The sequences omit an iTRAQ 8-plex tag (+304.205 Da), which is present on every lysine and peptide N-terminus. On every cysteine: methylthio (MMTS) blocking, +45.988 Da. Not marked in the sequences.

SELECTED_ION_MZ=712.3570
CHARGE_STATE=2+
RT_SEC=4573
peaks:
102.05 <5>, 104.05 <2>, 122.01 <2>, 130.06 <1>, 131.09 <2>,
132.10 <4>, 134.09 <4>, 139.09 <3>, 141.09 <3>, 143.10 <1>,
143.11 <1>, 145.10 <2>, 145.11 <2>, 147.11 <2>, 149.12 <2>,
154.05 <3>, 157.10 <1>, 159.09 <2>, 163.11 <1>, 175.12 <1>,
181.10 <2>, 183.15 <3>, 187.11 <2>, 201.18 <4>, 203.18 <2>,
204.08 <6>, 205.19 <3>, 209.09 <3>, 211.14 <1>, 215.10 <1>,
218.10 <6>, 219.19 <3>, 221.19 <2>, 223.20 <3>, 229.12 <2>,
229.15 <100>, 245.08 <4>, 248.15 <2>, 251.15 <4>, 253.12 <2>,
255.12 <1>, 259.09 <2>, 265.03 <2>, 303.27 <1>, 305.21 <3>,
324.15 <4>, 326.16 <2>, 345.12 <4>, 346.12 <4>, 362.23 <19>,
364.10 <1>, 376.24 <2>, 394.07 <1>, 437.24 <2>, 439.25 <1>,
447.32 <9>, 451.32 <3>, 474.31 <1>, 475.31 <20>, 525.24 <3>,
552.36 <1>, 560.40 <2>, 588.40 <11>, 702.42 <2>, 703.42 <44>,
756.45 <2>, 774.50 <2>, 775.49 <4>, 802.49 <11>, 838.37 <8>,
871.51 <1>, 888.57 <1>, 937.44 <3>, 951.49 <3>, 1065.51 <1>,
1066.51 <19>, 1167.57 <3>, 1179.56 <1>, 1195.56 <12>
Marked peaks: y1 132.10, y2 229.15, b1 362.23, b2 475.31, b3 588.40, b4 703.42, b5 802.49, b6 951.49, b7 1066.51, b8 1195.56, y2-H2O 211.14, a2 447.32, a3 560.40, a5 774.50, a8 1167.57, internal DV-CO 187.11, internal DV 215.10, internal DE 245.08, internal CD 265.03, internal DVC 364.10, internal CDE 394.07, imm. E 102.05
Likeliest peptide: GILDVCDEPL
Est. probability: 99%
Could also be: none close
Mods: only the fixed ones; Elemental formula: C54[13C]7H102N13[15N]O20S2; Calculated mass: 1422.7041 Da; Explained intensity: 66%; Bonds covered: 9 of 9; Precursor neutral mass: 1422.699 Da; Termini: one end was not made by the enzyme; Order not fixed by the main ion series: none

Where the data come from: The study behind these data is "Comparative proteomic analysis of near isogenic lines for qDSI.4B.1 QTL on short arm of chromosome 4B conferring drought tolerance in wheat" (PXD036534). Sample from Triticum aestivum. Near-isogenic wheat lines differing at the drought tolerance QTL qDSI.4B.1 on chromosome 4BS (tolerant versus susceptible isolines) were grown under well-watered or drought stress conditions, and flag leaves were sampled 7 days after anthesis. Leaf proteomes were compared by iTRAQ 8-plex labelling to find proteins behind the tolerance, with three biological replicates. Sample conditions: strain: near-isogenic line pair qDSI.4B.1-8; material: flag leaf; time: 7 days after anthesis; fraction: 8. Digestion was done with trypsin. The measurements were made on Q Exactive HF.